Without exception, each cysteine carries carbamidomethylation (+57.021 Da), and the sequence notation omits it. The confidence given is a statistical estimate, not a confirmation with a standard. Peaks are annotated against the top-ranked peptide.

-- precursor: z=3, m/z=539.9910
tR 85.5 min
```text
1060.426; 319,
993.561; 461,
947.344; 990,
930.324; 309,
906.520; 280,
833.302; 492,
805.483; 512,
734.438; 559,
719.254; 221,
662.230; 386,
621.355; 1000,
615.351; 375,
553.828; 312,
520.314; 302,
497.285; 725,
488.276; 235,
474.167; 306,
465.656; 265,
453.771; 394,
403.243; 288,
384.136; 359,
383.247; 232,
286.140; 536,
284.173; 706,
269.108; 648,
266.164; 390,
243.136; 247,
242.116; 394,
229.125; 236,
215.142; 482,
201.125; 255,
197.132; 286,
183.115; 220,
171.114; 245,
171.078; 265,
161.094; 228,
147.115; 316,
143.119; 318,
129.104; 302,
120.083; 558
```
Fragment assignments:
y8^2	497.285
F immonium	120.083
y8	993.561
y1	147.115
y9^2	553.828
y1-18	129.104
y8-18^2	488.276
What it could be:
* LLGDLLPEAVRFFK	weak
Measured neutral mass: 1616.951 Da

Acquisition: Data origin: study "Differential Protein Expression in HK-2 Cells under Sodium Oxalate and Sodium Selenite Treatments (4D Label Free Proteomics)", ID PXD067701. The sample originates from Homo sapiens. Conditions of this sample: strain: HK-2; material: cells. Cleavage enzyme: trypsin. Recorded with HCD fragmentation (instrument: Q Exactive).